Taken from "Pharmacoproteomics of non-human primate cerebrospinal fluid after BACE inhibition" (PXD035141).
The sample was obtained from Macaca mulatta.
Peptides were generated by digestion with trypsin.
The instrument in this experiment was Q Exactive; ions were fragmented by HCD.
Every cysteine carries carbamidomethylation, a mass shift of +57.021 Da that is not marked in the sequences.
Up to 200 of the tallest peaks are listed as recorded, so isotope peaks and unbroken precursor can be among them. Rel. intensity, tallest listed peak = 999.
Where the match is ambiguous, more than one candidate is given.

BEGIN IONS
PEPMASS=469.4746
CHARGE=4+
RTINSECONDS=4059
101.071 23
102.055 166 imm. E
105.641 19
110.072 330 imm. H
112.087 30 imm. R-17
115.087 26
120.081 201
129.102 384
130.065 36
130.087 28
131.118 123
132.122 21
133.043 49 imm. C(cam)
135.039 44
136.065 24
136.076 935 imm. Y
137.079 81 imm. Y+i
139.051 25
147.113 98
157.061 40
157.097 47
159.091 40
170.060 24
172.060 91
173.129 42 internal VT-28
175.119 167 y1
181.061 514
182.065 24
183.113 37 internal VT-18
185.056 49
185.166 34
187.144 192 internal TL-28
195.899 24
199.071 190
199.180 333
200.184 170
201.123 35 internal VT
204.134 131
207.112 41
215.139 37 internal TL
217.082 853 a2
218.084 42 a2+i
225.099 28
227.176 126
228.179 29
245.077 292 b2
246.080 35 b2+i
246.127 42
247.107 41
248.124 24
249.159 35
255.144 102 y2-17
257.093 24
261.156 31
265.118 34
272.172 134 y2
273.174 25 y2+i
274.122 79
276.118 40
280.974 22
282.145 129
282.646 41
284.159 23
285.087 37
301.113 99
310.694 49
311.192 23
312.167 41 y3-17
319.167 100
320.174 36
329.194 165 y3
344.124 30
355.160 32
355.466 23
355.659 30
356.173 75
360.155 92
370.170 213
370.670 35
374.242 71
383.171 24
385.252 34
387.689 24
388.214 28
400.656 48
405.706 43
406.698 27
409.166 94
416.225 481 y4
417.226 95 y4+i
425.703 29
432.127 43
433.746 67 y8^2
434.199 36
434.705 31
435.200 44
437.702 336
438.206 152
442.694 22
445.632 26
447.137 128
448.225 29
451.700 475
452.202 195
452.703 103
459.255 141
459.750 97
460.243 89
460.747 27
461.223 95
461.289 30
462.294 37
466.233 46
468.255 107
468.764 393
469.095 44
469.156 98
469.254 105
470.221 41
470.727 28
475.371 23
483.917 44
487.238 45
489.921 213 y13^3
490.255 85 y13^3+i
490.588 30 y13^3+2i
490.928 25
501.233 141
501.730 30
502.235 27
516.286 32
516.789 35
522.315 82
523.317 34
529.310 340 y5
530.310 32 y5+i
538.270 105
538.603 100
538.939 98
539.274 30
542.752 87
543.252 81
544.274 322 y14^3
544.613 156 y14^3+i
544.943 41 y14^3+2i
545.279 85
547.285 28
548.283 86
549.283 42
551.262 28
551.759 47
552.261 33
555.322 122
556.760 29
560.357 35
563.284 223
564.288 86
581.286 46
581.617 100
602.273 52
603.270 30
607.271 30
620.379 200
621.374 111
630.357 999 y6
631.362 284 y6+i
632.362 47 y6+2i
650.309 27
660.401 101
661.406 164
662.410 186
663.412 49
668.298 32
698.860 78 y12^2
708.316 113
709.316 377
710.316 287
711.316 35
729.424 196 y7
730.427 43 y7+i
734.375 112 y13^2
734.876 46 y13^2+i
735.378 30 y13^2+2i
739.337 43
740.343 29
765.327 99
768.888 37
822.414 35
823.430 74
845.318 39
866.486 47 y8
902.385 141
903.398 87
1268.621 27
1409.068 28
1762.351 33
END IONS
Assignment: DEYACRVN[Deamidated]HVTLSGPR
Estimated probability: 95%
Modifications: deamidation on N8; Calculated mass: 1873.8741 Da; Precursor error: -2.6 ppm; Explained intensity: 38%; Precursor neutral mass: 1873.869 Da; Residues whose order the peaks leave open: D1-E2, C5-N8